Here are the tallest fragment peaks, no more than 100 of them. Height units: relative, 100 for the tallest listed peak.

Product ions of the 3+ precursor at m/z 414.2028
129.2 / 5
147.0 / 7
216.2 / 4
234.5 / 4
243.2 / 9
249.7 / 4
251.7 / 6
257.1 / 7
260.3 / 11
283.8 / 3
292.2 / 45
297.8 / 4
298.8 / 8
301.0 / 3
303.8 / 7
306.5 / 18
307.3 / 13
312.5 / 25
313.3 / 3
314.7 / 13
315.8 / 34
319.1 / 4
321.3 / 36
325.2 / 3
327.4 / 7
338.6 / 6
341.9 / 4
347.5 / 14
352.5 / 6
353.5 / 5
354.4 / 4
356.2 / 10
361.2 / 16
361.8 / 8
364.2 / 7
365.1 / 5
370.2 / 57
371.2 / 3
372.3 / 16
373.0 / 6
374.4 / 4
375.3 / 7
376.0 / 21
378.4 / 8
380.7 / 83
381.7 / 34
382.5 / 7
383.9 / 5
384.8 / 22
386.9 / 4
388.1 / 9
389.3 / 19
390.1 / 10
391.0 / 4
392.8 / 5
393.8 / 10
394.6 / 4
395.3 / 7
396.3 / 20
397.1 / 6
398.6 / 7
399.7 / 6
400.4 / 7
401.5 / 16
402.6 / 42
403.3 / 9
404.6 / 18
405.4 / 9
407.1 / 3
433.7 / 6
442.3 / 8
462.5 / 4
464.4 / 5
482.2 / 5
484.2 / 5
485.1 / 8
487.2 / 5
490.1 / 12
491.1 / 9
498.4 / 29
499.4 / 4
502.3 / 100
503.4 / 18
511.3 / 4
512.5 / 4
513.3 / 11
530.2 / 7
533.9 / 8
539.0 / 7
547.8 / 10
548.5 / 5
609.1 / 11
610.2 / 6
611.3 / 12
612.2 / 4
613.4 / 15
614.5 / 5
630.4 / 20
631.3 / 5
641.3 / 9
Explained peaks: y2 260.3, y5(2+) 315.8, b6-98(2+) 321.3, b6(2+) 370.2, y6(2+) 372.3, y3 388.1, b8-98(2+) 442.3, y4 502.3, y4+i 503.4, b5-98 513.3, b9(2+) 547.8, b5 611.3, b5+i 612.2, y5 630.4, y5+i 631.3, b6-98 641.3
Candidates, best first:
#1 S(ph)KSDLQNQLK, probability 55%
#2 SKS(ph)DLQNQLK, probability 40%
Too few site-determining ions to place the modification firmly.
Precursor neutral mass: 1239.587 Da

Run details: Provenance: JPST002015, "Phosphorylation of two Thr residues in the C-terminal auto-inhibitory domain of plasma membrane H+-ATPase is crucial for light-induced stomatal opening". The sample under study is from Arabidopsis thaliana. Proteolysis was carried out with trypsin. Which instrument? LTQ Orbitrap. Fragment m/z values are accurate only to about 0.5.